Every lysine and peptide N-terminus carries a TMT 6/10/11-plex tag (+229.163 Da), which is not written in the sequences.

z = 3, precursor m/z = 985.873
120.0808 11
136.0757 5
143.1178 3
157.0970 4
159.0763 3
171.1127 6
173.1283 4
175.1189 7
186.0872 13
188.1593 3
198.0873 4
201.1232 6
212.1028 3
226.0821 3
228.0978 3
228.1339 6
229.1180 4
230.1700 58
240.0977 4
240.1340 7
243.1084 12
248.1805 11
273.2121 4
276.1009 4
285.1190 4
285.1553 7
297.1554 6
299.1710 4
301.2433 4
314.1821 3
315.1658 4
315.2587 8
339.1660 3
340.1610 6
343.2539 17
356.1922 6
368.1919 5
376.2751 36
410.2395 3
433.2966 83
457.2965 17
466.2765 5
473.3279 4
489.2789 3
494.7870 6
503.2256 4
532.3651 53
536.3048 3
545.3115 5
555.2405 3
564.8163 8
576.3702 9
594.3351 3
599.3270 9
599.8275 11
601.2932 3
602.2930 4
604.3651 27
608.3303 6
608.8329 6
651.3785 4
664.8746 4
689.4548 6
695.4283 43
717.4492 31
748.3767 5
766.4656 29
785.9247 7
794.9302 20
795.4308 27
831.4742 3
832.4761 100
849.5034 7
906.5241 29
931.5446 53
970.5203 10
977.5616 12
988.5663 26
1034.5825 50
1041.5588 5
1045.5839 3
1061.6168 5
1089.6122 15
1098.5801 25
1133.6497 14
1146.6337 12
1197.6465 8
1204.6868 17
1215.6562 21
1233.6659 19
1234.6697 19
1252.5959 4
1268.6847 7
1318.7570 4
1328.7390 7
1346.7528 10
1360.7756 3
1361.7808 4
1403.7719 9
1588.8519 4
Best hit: LNFIDVGTGSLGQGVAVGAGM[Oxidation]AYVGK (99%)
Chemical formula: C126[13C]8H217N31[15N]2O39S | Matched intensity: 82% | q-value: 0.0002 | Protein match: transketolase (Tkt, Q9VHN7) | Location: 114-139
Peak assignments: immonium F (120.08) | immonium Y (136.08) | internal LG-CO (143.12) | internal VG (157.10) | internal GT (159.08) | internal LG (171.11) | internal SL-CO (173.13) | internal GQ (186.09) | internal SL (201.12) | internal GVA (228.13) | internal ID (229.12) | cleaved tag (230.17) | internal GQG (243.11) | internal AGM[Oxidation] (276.10) | internal QGV (285.16) | internal LGQ (299.17) | internal VGTG (315.17) | a1+ (315.26) | b1+ (343.25) | internal LGQG (356.19) | y1+ (376.28) | y2+ (433.30) | b2+ (457.30) | y3+ (532.37) | a3+ (576.37) | y10++ (599.33) | y10++ M+1 (599.83) | b3+ (604.37) | a4+ (689.45) | y4+ (695.43) | b4+ (717.45) | y5+ (766.47) | b5+ (832.48) | y6-CH4SO+ (849.50) | y7-CH4SO+ (906.52) | b6+ (931.54) | y7+ (970.52) | y8-CH4SO+ (977.56) | b7+ (988.57) | y9-CH4SO+ (1034.58) | y8+ (1041.56) | a8+ (1061.62) | b8+ (1089.61) | y9+ (1098.58) | y10-CH4SO+ (1133.65) | b9+ (1146.63) | y10+ (1197.65) | y11-CH4SO+ (1204.69) | b10-H2O+ (1215.66) | b10+ (1233.67) | b10+ M+1 (1234.67) | y11+ (1268.68) | a11+ (1318.76) | b11-H2O+ (1328.74) | b11+ (1346.75) | y13-CH4SO+ (1360.78) | y13-CH4SO+ M+1 (1361.78) | b12+ (1403.77) | b14+ (1588.85)

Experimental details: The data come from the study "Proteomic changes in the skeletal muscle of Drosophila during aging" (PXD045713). This sample is of Drosophila melanogaster origin. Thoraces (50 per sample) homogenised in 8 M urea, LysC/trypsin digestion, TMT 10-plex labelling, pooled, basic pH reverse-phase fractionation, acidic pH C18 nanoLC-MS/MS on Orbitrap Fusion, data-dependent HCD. Sample details: run type: fraction series; strain: w1118; material: thorax (skeletal muscle), male; mixed conditions: age 1 week and 8 weeks; fraction: 13. Proteolysis: trypsin. The peptide ions were fragmented by HCD; the mass spectrometer was Orbitrap Fusion.